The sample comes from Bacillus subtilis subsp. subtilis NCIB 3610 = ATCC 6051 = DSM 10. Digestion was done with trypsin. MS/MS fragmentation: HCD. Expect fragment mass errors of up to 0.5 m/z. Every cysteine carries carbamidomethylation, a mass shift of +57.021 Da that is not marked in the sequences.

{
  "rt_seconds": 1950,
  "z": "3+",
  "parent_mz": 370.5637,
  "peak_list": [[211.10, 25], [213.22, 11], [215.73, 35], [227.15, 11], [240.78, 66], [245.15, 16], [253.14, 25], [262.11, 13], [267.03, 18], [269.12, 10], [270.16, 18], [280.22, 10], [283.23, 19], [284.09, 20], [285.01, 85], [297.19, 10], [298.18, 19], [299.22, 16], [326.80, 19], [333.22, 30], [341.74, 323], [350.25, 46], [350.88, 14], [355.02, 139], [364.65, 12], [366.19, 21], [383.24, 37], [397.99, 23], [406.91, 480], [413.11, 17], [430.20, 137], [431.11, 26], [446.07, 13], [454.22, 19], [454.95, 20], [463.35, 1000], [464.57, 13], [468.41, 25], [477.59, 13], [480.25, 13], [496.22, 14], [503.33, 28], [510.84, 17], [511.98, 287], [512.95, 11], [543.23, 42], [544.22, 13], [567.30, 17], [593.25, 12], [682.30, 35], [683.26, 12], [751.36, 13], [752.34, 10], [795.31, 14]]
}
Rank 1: SPLIRIPASR
Confidence: 99%
PTMs: none
Molecular formula: C49H88N16O13
Explained intensity: 73%
Bonds covered: 8 of 9
Organism: Bacillus subtilis
Annotated peaks:
mz,ion
215.73,y(4) 2+
333.22,y(3)
341.74,y(9) 3+
350.25,y(6) 2+
383.24,a(4)
406.91,y(7) 2+
430.20,y(4)
431.11,y(4) M+1
463.35,y(8) 2+
468.41,b(9) 2+
511.98,y(9) 2+
543.23,y(5)
544.22,y(5) M+1